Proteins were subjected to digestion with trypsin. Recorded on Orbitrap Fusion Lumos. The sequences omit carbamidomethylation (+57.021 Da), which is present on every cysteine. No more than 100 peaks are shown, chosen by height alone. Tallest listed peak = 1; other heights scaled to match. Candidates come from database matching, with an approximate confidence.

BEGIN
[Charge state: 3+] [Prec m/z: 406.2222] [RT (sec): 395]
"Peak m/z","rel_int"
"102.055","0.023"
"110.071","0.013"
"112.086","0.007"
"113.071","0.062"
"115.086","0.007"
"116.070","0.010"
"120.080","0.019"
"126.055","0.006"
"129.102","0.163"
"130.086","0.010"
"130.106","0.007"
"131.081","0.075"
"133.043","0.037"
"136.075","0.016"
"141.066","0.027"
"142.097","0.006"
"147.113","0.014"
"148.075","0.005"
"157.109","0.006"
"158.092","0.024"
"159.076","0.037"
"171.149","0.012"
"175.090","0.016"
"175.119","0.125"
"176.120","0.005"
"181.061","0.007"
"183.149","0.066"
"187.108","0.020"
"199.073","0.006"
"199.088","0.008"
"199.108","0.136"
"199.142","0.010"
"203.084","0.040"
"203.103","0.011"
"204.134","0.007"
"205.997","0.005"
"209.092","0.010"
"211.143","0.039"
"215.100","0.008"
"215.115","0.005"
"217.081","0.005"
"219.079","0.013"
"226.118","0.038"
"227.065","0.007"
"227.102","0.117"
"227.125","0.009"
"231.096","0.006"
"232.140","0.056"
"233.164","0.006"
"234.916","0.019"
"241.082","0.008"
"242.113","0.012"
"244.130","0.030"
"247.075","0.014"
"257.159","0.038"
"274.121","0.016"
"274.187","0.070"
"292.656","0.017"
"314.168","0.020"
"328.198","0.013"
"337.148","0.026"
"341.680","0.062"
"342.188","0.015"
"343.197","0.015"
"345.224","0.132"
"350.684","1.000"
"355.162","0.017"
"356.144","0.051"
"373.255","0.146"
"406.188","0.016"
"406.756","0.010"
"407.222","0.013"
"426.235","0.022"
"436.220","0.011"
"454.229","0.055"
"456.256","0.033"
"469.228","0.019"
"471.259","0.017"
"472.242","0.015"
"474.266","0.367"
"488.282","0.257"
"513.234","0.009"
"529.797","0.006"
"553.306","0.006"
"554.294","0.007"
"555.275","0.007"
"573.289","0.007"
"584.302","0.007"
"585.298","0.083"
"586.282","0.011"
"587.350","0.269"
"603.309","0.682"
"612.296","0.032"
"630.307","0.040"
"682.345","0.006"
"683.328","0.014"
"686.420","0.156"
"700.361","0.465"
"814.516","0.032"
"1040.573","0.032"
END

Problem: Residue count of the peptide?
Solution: Residue count: 11.

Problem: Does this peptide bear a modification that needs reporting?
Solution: No modification to report.

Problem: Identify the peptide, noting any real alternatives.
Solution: GTEDKVVDVVR (very high)

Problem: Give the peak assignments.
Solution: 102.055 immonium E, 112.086 immonium R-NH3, 131.081 a2, 141.066 b2-H2O, 157.109 y1-H2O, 158.092 y1-NH3, 159.076 b2, 175.119 y1, 176.120 y1 M+1, 257.159 y2-NH3, 274.187 y2, 314.168 internal-VVD, 343.197 internal-DKV, 373.255 y3, 471.259 y4-NH3, 472.242 b9^2, 488.282 y4, 513.234 b5-H2O, 529.797 y9^2, 587.350 y5, 612.296 b6-H2O, 630.307 b6, 686.420 y6, 814.516 y7, 1040.573 y9-H2O